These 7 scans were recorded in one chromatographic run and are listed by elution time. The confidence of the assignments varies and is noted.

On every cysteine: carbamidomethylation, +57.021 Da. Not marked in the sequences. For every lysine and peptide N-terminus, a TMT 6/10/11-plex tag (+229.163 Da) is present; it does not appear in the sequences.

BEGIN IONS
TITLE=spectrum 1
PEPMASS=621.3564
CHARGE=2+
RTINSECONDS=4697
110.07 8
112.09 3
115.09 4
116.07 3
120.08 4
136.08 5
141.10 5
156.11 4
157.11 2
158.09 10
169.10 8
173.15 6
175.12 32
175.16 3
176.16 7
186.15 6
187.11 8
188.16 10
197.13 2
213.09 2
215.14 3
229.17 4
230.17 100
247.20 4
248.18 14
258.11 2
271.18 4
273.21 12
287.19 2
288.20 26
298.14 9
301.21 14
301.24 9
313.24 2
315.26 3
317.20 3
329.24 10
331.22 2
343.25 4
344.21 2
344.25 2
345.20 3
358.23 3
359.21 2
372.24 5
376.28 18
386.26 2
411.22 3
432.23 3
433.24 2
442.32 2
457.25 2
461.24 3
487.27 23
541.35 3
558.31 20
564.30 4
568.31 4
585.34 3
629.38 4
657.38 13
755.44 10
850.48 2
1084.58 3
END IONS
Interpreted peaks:
ion	m/z
immonium R-NH3	112.09
y1-H2O	157.11
y1-NH3	158.09
y1	175.12
whole tag	230.17
ADA internal	258.11
y2-NH3	271.18
a1	273.21
y2	288.20
PAE internal	298.14
b1	301.21
a2	344.25
b2	372.24
PAEL internal	411.22
b3	487.27
b4	558.31
y5-NH3	568.31
y5	585.34
a5	629.38
b5	657.38
y7	755.44
Match: AADAVPAELR
Conf.: strong, 95%
Lower-ranked matches: none
Theoretical neutral mass: 1240.6978 Da | Mass error: +0.3 ppm

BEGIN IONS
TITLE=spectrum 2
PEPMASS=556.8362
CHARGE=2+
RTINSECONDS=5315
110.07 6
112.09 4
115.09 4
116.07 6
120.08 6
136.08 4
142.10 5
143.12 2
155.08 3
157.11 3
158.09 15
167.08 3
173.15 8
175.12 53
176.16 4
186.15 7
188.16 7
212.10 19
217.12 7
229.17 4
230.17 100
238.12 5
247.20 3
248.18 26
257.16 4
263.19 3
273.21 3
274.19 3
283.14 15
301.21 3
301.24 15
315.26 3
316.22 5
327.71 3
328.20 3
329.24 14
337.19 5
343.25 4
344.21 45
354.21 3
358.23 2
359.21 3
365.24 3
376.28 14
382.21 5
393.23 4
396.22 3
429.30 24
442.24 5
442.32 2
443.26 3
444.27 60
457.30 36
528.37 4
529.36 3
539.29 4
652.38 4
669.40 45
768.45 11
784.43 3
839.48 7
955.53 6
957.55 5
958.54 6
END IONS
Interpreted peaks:
ion	m/z
immonium R-NH3	112.09
y1-H2O	157.11
y1-NH3	158.09
y1	175.12
whole tag	230.17
y2-NH3	257.16
y2	274.19
PNA internal	283.14
a1	301.24
y3-NH3	328.20
b1	329.24
PNAV internal	382.21
LPNA internal	396.22
y4-NH3	442.24
b2	444.27
a3	529.36
y5-NH3	539.29
y6-NH3	652.38
y6	669.40
b5	768.45
y7	784.43
b6	839.48
Match: VDLPNAVR
Conf.: moderate, 70%
Lower-ranked matches: none

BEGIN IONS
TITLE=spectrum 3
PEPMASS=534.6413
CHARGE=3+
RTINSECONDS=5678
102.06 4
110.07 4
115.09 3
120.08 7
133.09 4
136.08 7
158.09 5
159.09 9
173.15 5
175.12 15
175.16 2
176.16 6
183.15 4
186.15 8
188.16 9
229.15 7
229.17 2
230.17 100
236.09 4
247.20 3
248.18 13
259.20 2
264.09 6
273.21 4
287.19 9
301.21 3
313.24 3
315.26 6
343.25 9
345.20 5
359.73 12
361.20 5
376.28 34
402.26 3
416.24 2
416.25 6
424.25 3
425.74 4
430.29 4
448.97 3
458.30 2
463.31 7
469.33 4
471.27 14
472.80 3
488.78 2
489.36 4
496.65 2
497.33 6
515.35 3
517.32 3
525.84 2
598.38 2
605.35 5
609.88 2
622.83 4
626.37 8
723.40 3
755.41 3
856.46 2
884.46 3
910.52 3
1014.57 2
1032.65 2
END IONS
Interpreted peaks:
ion	m/z
immonium E	102.06
immonium W	159.09
whole tag	230.17
a1	259.20
b1	287.19
y3^2+	359.73
y1	376.28
y4^2+	424.25
a3	469.33
y5^2+	488.78
b3	497.33
y2-NH3	515.35
a4	598.38
b4	626.37
b5	755.41
a6	856.46
b6	884.46
Match: GPLEEEWRK
Conf.: strong, 90%
Lower-ranked matches: none
Theoretical neutral mass: 1600.8979 Da | Mass error: +2.6 ppm

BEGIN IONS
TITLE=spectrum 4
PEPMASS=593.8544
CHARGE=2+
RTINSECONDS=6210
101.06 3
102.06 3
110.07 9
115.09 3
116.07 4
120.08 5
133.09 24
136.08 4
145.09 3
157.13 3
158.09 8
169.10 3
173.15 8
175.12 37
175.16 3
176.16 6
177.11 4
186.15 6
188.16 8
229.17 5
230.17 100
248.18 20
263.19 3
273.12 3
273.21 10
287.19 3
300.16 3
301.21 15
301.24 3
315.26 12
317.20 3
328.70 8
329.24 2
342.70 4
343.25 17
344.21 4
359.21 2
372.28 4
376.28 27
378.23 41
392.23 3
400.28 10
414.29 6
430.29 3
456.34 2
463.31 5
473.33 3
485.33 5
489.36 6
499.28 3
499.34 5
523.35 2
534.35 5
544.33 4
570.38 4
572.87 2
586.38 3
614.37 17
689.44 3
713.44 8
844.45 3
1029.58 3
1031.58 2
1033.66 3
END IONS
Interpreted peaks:
ion	m/z
immonium E	102.06
y1-NH3	158.09
y1	175.12
whole tag	230.17
y2-NH3	273.12
AEV internal	300.16
a1	315.26
b1	343.25
b2	414.29
b3	485.33
a4	586.38
b4	614.37
b5	713.44
y8	844.45
Match: LAAEVIADR
Conf.: moderate, 75%
Lower-ranked matches: none

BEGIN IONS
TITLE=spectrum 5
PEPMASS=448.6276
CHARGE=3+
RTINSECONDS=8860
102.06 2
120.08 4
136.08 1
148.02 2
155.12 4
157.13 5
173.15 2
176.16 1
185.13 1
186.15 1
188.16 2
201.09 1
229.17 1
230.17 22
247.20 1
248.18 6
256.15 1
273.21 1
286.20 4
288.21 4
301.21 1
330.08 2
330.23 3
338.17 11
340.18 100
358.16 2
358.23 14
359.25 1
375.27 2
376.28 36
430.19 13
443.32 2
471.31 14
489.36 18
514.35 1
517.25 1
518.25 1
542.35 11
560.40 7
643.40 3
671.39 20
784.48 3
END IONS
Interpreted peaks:
ion	m/z
immonium E	102.06
whole tag	230.17
a1	330.23
b1	358.23
y1-NH3	359.25
y1	376.28
a2	443.32
b2	471.31
y2	489.36
a3	514.35
b3	542.35
y3	560.40
a4	643.40
b4	671.39
b5	784.48
Match: QLAELAIK
Conf.: very strong, 98%
Lower-ranked matches: none
Theoretical neutral mass: 1342.8590 Da | Mass error: +1.5 ppm

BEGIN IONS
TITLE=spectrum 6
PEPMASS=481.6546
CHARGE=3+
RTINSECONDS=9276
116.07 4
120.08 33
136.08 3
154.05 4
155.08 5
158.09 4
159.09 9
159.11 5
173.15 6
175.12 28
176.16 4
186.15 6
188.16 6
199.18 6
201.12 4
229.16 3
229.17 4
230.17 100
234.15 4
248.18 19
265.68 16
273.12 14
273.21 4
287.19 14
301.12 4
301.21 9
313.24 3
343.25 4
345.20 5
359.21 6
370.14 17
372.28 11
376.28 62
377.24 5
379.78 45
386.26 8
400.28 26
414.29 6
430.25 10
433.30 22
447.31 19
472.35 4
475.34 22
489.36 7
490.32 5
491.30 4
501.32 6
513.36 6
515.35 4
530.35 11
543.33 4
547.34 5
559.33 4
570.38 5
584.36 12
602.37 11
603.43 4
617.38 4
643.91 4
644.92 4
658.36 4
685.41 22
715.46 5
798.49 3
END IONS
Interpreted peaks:
ion	m/z
y1-NH3	158.09
y1	175.12
whole tag	230.17
b1	287.19
a2	372.28
y4^2+	379.78
y8^3+	386.26
b2	400.28
b3	513.36
y2-NH3	515.35
b4	570.38
b5	685.41
b6	798.49
Match: GLIGDILKR
Conf.: strong, 90%
Lower-ranked matches: none
Theoretical neutral mass: 1441.9386 Da | Mass error: +2.3 ppm

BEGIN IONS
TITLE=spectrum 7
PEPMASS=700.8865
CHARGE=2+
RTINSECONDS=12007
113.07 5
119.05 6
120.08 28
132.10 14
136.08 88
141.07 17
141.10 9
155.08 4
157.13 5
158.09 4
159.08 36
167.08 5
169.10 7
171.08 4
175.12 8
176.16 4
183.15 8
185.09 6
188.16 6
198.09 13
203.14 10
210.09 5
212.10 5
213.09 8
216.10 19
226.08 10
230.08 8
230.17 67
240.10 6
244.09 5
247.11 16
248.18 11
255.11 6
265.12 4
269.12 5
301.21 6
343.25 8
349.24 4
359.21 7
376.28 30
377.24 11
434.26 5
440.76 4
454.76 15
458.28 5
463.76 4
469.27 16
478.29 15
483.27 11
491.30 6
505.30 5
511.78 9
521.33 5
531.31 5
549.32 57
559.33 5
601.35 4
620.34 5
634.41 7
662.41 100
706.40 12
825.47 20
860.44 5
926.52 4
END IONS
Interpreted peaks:
ion	m/z
immonium F	120.08
y1	132.10
immonium Y	136.08
TG-H2O internal	141.07
TG internal	159.08
TGG-H2O internal	198.09
y2	203.14
TGG internal	216.10
whole tag	230.17
YT-H2O internal	247.11
YT internal	265.12
a1	349.24
b1	377.24
b2	478.29
a3	521.33
b3-H2O	531.31
b3	549.32
a4	634.41
b4	662.41
b5	825.47
b6	926.52
Match: FTALYTGGASAL
Conf.: strong, 95%
Lower-ranked matches: none
Theoretical neutral mass: 1399.7550 Da | Mass error: +2.4 ppm

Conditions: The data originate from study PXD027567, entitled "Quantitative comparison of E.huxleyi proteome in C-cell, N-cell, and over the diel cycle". The sample was sourced from Emiliania huxleyi. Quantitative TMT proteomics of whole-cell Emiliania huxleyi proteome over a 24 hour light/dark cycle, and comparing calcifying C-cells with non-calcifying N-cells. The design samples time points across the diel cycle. Proteolysis was carried out with trypsin. Instrument: Q Exactive HF (fragmentation by HCD).